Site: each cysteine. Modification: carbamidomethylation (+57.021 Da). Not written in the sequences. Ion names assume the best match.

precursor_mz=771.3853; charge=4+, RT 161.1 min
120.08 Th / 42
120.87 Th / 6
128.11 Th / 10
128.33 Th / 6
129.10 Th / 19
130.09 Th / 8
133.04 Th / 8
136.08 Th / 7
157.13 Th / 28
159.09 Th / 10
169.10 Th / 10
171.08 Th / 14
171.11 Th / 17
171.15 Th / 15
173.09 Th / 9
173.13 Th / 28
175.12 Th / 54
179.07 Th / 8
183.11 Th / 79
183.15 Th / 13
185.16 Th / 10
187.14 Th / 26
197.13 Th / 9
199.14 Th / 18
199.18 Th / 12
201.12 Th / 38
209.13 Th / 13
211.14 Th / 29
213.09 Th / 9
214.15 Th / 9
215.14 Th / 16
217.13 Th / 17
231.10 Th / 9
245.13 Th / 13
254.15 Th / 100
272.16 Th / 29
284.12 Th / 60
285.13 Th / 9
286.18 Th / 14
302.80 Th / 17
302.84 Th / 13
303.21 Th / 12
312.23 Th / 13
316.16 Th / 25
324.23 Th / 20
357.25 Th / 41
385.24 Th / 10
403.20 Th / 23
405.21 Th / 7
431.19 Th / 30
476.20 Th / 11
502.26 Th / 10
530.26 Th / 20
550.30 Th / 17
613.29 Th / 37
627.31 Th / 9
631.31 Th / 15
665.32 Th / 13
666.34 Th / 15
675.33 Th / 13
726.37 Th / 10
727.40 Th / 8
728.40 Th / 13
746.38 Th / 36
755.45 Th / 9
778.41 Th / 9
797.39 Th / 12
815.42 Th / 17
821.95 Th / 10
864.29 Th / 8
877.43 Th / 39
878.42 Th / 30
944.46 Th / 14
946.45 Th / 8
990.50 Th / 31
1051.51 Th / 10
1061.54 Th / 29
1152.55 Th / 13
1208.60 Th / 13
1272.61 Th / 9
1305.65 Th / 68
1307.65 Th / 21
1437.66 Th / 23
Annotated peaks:
* 120.08 = F immonium
* 133.04 = C(cam) immonium
* 173.13 = a2
* 175.12 = y1
* 183.11 = b2-H2O
* 201.12 = b2
* 254.15 = b3-H2O
* 272.16 = b3
* 284.12 = internal PAD
* 286.18 = internal TAI
* 303.21 = y2
* 316.16 = internal PFA
* 357.25 = a4
* 385.24 = b4
* 431.19 = internal PADF
* 530.26 = internal PADFV
* 631.31 = internal PADFVT
* 675.33 = y5
* 746.38 = y6
* 815.42 = b8
* 877.43 = y7
* 990.50 = y8
* 1061.54 = y9
* 1208.60 = y10
* 1305.65 = y11
First choice: VTAIPADFVTIASTETCPFAIMANEEKR
Probability: 90%
Modifications: only the fixed ones; Calculated monoisotopic mass: 3081.5151 Da; Error: -1.0 ppm; Share of listed intensity explained: 52%; Cleavages seen: 13 of 27; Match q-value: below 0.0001; Source protein: GMP synthase [glutamine-hydrolyzing] (guaA, B4EY59); Residues: 147-174; Taxon: Proteus mirabilis; Neutral mass: 3081.512 Da; Order not fixed by the main ion series: V1-T2, P5-F8, V9-C17, N24-E26
Probable second peptide in the scan: IGMPLLIHGEVTASDIDIFDR (3+, m/z 771.40): b2 171.11, y4 550.30, y5 665.32, y6 778.41, y9 1051.51, y10 1152.55

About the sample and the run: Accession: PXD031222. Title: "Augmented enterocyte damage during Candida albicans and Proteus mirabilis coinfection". Species in the dataset: Candida albicans and Proteus mirabilis HI4320. Sample conditions: strain: HI4320; medium: KBM cell culture medium; treatment: none (unconditioned medium); time: 5 h. Proteins were proteolysed with trypsin. Instrument | Q Exactive HF.